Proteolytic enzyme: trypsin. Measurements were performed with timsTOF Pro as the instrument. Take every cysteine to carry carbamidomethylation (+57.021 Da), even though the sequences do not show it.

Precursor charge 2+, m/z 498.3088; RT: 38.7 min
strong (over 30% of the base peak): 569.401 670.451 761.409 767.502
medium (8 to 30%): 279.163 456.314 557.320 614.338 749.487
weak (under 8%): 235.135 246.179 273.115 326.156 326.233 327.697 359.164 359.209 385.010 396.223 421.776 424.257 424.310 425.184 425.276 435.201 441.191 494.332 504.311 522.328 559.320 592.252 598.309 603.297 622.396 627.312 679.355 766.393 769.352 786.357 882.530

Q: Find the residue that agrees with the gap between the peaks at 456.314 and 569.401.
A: Observed 113.087, residue mass 113.084, matched to leucine or isoleucine (L/I).

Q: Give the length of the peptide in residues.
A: Number of residues: 9.

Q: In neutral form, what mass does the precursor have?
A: Evaluating 2 × (m/z − 1.00728) gives 994.603 Da.

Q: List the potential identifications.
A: LDPTLPLVK (0.99)

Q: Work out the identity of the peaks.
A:
y2 246.179
y4 456.314
y5 569.401
y6 670.451
y7 767.502
y8 882.530
y7-H2O 749.487
TLPL internal 425.276
PTLPL internal 522.328